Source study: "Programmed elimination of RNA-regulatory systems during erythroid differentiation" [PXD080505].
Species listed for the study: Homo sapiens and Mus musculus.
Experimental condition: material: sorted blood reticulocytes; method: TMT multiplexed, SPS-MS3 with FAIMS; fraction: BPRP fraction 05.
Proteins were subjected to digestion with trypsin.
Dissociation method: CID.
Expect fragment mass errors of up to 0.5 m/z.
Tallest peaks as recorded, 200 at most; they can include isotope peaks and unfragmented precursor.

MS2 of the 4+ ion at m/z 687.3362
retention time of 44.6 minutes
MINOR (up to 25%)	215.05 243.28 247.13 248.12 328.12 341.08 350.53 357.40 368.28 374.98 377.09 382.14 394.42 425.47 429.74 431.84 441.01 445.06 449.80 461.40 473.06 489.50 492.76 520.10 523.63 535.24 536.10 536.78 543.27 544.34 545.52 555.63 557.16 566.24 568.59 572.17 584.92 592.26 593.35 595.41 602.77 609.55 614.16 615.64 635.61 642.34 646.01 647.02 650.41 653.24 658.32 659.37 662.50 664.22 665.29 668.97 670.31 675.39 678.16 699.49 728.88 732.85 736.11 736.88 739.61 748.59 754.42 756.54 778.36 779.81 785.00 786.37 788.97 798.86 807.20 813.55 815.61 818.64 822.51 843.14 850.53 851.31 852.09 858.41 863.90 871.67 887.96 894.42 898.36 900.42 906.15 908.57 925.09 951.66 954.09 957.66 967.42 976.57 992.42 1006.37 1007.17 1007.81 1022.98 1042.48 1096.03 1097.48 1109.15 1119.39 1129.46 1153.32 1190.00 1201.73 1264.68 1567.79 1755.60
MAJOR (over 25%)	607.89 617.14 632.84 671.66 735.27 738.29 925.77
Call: [TMT6plex]-FVAEQVSHHPPVSGFYAEC[Carbamidomethyl]AER
ID confidence: confident, 99%
Mods: a TMT 6/10/11-plex tag on the N-terminus and carbamidomethylation on C19 | Calculated mass: 2745.3172 Da | Error: -0.6 ppm | Source protein: Oxysterol-binding protein-related protein 11 (Osbpl11, Q8CI95) | Residues: 509-530 | Taxon: Mus musculus | Precursor neutral mass: 2745.316 Da
Marked peaks: 617.14 = b15^3; 671.66 = b16^3; 738.29 = b18^3; 735.27 = y6; 632.84 = b9^2; 520.10 = b12^3; 898.36 = y7; 925.09 = b15^2; 449.80 = y7^2; 535.24 = y4; 736.11 = y6 M+1; 1264.68 = b9; 377.09 = b1; 658.32 = b4-H2O; 664.22 = y5; 659.37 = b4-H2O M+1; 536.10 = y4 M+1